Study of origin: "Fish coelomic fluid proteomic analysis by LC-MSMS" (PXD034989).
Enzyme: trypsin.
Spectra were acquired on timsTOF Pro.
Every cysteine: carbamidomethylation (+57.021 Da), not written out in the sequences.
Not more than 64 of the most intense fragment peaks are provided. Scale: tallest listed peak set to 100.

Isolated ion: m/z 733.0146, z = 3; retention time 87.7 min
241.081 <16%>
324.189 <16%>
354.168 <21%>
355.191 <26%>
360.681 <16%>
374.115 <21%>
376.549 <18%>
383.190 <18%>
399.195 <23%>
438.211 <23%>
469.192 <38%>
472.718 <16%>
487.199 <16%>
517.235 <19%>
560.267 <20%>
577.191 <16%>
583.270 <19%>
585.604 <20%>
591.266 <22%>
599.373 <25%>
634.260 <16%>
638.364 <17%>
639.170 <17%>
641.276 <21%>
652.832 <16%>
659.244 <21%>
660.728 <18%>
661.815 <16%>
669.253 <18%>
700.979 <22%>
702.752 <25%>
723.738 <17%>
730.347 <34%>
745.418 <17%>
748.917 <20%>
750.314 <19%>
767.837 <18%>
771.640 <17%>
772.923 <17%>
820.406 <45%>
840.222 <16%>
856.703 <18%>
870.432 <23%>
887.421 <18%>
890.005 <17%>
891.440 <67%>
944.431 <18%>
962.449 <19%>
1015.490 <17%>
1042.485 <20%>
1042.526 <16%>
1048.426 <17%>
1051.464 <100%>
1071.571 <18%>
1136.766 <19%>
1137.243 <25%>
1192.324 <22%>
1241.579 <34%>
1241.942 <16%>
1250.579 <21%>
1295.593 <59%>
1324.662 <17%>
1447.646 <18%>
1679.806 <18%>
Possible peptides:
1. EELDLFQSAICASEEVTQK: fairly high, 90%
Error: -1.7 ppm | Share of listed intensity explained: 28% | Residues the ladder does not order: E1-D4, L5-Q7, A9-I10, S13-K19
What each peak is: 241.081 = b2-H2O, 354.168 = b3-H2O, 469.192 = b4-H2O, 487.199 = b4, 517.235 = y9-H2O++, 661.815 = y12++, 820.406 = y7, 891.440 = y8, 944.431 = b8-H2O, 962.449 = b8, 1015.490 = b9-H2O, 1051.464 = y9, 1447.646 = b13-NH3